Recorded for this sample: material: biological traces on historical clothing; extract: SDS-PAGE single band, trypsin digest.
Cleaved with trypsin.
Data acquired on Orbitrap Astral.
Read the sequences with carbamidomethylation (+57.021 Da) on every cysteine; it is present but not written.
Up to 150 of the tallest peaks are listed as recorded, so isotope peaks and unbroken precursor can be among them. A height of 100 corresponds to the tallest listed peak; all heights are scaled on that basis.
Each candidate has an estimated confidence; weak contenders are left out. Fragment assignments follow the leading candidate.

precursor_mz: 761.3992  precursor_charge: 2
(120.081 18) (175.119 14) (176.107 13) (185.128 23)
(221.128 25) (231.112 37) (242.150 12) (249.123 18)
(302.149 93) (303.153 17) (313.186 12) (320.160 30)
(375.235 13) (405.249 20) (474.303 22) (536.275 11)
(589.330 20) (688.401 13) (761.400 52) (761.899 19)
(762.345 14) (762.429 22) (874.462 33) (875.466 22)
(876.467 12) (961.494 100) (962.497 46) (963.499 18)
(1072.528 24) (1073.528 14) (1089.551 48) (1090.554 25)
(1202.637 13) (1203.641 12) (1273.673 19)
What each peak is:
175.119	y1+
375.235	y3+
474.303	y4+
589.330	y5+
688.401	y6+
874.462	y8+
961.494	y9+
1089.551	y10+
1202.637	y11+
1273.673	y12+
249.123	b2+
320.160	b3+
1072.528	y10-NH3+
536.275	y10-H2O++
231.112	b2-H2O+
302.149	b3-H2O+
221.128	a2+
761.400	prec++
185.128	internal-AL
242.150	internal-LQ
313.186	internal-ALQ
120.081	imm. F
303.153	b3-H2O+ isotope
761.899	prec++ isotope
875.466	y8+ isotope
876.467	y8+ 2nd isotope
962.497	y9+ isotope
963.499	y9+ 2nd isotope
1073.528	y10-NH3+ isotope
1090.554	y10+ isotope
1203.641	y11+ isotope
What it could be:
- FTALQSGEVDVLSR | high
Modified residues: none | Share of listed intensity explained: 92% | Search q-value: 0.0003 | Observed mass: 1520.784 Da